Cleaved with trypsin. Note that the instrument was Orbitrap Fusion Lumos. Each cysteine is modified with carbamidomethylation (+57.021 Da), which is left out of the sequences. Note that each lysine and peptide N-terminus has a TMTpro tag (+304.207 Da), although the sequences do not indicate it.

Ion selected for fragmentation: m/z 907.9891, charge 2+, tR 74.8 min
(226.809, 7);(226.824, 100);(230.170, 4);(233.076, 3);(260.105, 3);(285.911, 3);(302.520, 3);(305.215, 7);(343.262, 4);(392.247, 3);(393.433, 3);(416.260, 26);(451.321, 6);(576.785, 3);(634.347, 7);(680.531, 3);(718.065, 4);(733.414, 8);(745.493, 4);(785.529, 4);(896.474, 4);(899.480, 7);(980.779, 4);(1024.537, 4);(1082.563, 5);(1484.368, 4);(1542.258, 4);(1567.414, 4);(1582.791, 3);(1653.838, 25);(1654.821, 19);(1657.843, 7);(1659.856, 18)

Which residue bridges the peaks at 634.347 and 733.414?
A residue mass of 99.068, that of valine (V), matches the observed gap of 99.067.

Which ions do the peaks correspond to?
| m/z | ion |
|---|---|
| 416.26 | y3 +LQR |
| 1082.56 | y8 |
| 392.25 | b1 +S |
| 634.35 | b3 +QN |
| 733.41 | b4 +V |
| 896.47 | b5 +Y |
| 1024.54 | b6 +Q |
| 899.48 | precursor-17^2 |
| 305.22 | whole tag |

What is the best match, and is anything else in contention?
SQNVYQFIDLQR (prob. 99%)

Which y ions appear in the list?
y3 and y8.

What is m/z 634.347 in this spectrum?
The peak at m/z 634.347 comes from b3, that is, the first 3 residues (SQN), charge 1+.

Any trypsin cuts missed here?
Zero.

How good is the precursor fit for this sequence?
The theoretical m/z is 907.9896, which gives an error of -0.6 ppm.